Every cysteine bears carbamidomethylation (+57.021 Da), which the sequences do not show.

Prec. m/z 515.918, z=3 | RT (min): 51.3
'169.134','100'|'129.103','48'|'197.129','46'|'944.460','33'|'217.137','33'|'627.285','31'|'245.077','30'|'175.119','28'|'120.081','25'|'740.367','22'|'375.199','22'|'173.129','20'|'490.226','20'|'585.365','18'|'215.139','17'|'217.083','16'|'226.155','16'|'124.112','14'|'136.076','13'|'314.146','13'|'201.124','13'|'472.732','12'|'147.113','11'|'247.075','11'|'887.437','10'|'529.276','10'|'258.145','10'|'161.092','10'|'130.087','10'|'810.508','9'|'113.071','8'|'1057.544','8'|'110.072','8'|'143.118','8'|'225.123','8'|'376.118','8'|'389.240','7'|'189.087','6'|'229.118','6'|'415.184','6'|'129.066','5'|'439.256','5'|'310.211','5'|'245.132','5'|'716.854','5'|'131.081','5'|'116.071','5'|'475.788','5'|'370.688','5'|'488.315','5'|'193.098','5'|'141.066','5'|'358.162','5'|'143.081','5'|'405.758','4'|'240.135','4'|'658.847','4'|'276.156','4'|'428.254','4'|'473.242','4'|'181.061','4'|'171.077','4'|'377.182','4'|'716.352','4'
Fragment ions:
* 175.119 = y1
* 375.199 = y3
* 490.226 = y4
* 627.285 = y5
* 314.146 = y5^2
* 740.367 = y6
* 370.688 = y6^2
* 887.437 = y7
* 944.460 = y8
* 472.732 = y8^2
* 1057.544 = y9
* 529.276 = y9^2
* 245.132 = b2
* 217.137 = a2
* 358.162 = int. DEL
* 376.118 = int. MDE
* 415.184 = int. DELG
* 110.072 = H immonium
* 120.081 = F immonium
Match: LMDELGFLHDAER (secure, 99%)
Elemental formula: C67H104N18O22S
Explained intensity: 35%
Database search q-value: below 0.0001
Measured neutral mass: 1544.732 Da
Order not shown by the fragments: L1-M2, D3-E4, A11-E12

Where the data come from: Taxonomy: Streptomyces peucetius subsp. caesius. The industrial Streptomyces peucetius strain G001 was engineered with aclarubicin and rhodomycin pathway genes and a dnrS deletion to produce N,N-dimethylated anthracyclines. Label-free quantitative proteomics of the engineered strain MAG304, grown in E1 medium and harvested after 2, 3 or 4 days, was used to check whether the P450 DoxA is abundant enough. Digestion enzyme: trypsin. Instrument: Q Exactive HF (fragmentation by HCD).